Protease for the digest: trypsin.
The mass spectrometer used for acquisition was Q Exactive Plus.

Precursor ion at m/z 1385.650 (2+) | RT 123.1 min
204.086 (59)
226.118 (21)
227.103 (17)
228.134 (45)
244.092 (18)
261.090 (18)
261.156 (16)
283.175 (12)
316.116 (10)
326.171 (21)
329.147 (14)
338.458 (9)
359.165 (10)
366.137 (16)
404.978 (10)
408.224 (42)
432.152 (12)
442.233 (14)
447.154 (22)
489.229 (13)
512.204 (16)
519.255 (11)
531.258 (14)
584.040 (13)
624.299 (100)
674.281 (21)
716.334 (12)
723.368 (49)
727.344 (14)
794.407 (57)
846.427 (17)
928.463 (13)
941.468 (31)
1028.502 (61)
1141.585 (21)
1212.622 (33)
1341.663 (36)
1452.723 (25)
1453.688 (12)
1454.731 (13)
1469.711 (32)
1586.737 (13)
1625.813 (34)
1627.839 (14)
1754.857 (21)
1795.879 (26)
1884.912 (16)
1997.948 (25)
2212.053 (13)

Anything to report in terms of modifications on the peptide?
No, none to report.

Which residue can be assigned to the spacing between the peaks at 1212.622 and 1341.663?
Gap of 129.041 observed, consistent with residue mass 129.043 for glutamate (E).

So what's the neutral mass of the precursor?
Applying (m/z − 1.00728) × 2 yields 2769.285 Da.

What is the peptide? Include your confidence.
GGLMEADVNEEGVQEALSFAVSEFNK - almost certain

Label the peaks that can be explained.
y5 624.299
y9 1028.502
y7 794.407
y6 723.368
b3 228.134
y3 408.224
y12 1341.663
y15 1625.813
y11 1212.622
y13 1469.711
y8 941.468
y18 1997.948
internal MEAD 447.154
y16 1754.857
y10 1141.585
b7 674.281
internal NE 244.092
internal ME 261.090
y2 261.156
internal DVN 329.147
y20 2212.053
y4-H2O 519.255
internal EAD 316.116

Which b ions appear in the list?
b3 and b7.